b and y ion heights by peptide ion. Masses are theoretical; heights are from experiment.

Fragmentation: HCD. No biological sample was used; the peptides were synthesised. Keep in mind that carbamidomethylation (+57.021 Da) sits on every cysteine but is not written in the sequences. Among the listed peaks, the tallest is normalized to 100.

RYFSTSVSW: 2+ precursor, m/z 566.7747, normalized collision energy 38
205.097,100 (y1)
292.129,85 (y2)
742.352,72 (b6)
841.420,33 (b7)
928.452,29 (b8)
655.320,13 (b5)
467.240,8 (b3)
554.272,8 (b4)
320.172,3 (b2)

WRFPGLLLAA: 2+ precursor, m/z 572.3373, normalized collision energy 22
492.295,100 (b8++)
527.813,87 (b9++)
870.498,82 (b7)
983.583,65 (b8)
161.092,41 (y2)
435.753,28 (b7++)
274.176,20 (y3)
757.414,20 (b6)

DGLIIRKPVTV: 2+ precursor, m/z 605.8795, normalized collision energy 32
286.140,100 (b3)
812.535,69 (y7)
925.619,54 (y8)
796.504,47 (b7)
219.134,43 (y2)
548.366,41 (y10++)
992.625,35 (b9)
699.451,28 (y6)
399.224,21 (b4)
463.313,21 (y8++)
415.255,14 (y4)
668.409,14 (b6)
173.056,10 (b2)
543.350,9 (y5)
496.816,8 (b9++)
547.340,7 (b10++)
519.855,7 (y9++)
447.282,5 (b8++)
406.771,4 (y7++)
1038.703,4 (y9)
118.086,2 (y1)
318.202,2 (y3)

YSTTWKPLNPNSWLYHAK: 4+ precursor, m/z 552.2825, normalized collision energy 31
518.272,100 (y4)
631.356,94 (y5)
558.285,73 (y9++)
904.468,54 (y7)
251.103,47 (b2)
355.209,45 (y3)
817.436,42 (y6)
720.375,25 (y12++)
218.150,25 (y2)
1115.563,24 (y9)
1018.510,17 (y8)
784.423,14 (y13++)
316.182,13 (y5++)
1091.552,11 (b9)
615.307,10 (y10++)
877.462,10 (y14++)
147.113,9 (y1)
452.737,9 (y7++)
1439.743,7 (y12)
409.221,7 (y6++)
767.372,6 (b6)
259.640,6 (y4++)
927.986,5 (y15++)
372.526,5 (y9+++)
687.339,5 (b17+++)
523.284,4 (y13+++)
1229.606,4 (y10)
977.509,3 (b8)
618.993,3 (y15+++)
509.759,3 (y8++)
546.280,3 (b9++)
864.425,3 (b7)
978.510,3 (y16++)
695.344,3 (b12++)
480.586,2 (y12+++)

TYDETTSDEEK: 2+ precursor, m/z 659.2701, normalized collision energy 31
1053.422,100 (y9)
265.118,27 (b2)
708.305,24 (y6)
809.352,22 (y7)
938.395,22 (y8)
380.145,14 (b3)
607.257,9 (y5)
509.188,5 (b4)

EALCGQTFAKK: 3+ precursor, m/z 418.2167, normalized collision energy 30
470.239,100 (y8++)
147.113,41 (y1)
594.361,35 (y5)
390.224,33 (y7++)
779.441,30 (y7)
526.781,24 (y9++)
493.313,19 (y4)
346.245,18 (y3)
275.208,15 (y2)
939.472,11 (y8)
201.087,7 (b2)
722.420,7 (y6)

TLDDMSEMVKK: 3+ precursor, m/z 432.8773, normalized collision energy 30
721.391,100 (y6)
541.746,49 (y9++)
275.208,40 (y2)
852.432,37 (y7)
147.113,36 (y1)
215.139,31 (b2)
505.317,31 (y4)
426.720,28 (y7++)
634.359,24 (y5)
484.233,20 (y8++)
374.276,17 (y3)
967.459,15 (y8)
598.289,12 (y10++)
445.193,9 (b4)
1082.486,5 (y9)
361.199,5 (y6++)

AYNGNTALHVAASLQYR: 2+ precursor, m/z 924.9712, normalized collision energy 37
808.431,100 (y7)
1044.558,95 (y9)
907.500,83 (y8)
1157.643,42 (y10)
737.394,29 (y6)
1228.680,27 (y11)
175.119,24 (y1)
666.357,20 (y5)
1329.727,15 (y12)
579.325,14 (y4)
235.108,14 (b2)
522.783,12 (y9++)
466.241,11 (y3)
942.443,10 (b9)
338.182,8 (y2)
1500.792,7 (y14)
349.151,6 (b3)
1041.511,4 (b10)
621.263,4 (b6)
1443.770,4 (y13)
406.172,3 (b4)
1614.835,3 (y15)
750.900,3 (y14++)
1112.548,2 (b11)
520.215,2 (b5)
614.844,2 (y11++)
692.300,2 (b7)
807.921,2 (y15++)
722.389,2 (y13++)
889.453,2 (y16++)